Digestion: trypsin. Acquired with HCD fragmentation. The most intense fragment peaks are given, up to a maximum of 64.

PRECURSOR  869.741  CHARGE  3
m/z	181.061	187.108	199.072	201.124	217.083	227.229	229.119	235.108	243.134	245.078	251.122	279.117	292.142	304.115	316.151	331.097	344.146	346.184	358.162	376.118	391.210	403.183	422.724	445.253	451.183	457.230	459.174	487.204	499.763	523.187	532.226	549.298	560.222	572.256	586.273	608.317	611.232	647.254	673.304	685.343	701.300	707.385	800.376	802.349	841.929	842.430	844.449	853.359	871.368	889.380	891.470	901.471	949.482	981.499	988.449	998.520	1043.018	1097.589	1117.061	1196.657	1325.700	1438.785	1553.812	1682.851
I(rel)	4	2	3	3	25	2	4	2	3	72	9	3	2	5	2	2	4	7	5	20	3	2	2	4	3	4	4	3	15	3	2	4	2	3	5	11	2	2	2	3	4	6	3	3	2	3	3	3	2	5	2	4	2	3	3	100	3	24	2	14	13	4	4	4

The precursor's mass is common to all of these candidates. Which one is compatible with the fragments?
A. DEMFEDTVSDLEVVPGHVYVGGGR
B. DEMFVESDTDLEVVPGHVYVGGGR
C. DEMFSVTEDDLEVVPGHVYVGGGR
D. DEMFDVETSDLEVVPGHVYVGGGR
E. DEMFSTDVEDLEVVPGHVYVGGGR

Choose E, DEMFSTDVEDLEVVPGHVYVGGGR.

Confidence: 99%
Fragment matches:
ion	m/z
int(VE-CO)	201.124
a2	217.083
int(VE)	229.119
int(FS)	235.108
int(LE)	243.134
b2	245.078
int(MF-CO)	251.122
int(MF)	279.117
int(PGH)	292.142
int(STD)	304.115
int(TDV)	316.151
int(DVE)	344.146
y4	346.184
int(EDL)	358.162
b3	376.118
int(VPGH)	391.210
int(STDV)	403.183
y8++	422.724
y5	445.253
int(FSTD)	451.183
int(VEDL)	457.230
int(DVED)	459.174
int(EDLE)	487.204
y10++	499.763
b4	523.187
y11++	549.298
y6	608.317
y7	707.385
y16++	841.929
y16++ isotope	842.430
y8	844.449
y17++	891.470
y9	901.471
y10-NH3	981.499
y10	998.520
y20++	1043.018
y11	1097.589
y12	1196.657
y13	1325.700
y14	1438.785
y15	1553.812
y16	1682.851